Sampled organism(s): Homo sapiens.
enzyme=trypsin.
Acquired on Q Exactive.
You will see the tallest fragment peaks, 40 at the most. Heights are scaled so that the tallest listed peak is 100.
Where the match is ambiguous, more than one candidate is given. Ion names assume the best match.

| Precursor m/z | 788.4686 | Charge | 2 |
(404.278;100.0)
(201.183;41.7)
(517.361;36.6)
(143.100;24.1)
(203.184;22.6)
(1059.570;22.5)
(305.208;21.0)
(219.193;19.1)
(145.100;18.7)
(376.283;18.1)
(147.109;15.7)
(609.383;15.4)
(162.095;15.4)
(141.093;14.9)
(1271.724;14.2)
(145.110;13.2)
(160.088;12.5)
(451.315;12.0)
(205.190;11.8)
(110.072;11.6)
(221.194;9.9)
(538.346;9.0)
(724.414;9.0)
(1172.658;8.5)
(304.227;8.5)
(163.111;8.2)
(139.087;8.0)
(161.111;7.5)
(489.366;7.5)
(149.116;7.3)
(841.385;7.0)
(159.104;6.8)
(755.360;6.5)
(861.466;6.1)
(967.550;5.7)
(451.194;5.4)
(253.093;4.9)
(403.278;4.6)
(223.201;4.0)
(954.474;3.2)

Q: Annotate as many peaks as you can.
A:
y1 451.315
y2 538.346
y3 609.383
y4 724.414
y5 861.466
y7 1059.570
y8 1172.658
b1 404.278
b2 517.361
b6 967.550
a1 376.283
a2 489.366
HD internal 253.093
PTHD internal 451.194
imm H 110.072
tag ion 305.208

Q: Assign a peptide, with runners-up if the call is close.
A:
1) [iTRAQ8plex]-VLPTHDASK[iTRAQ8plex] (confidence 99%)

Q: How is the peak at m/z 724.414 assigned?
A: Peak m/z 724.414 -> y4: the last 4 residues (DASK), charge 1+.

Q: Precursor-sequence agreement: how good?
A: Taking 788.4694 as the calculated m/z, the error equals -1.0 ppm.

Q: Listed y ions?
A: y1, y2, y3, y4, y5, y7 and y8.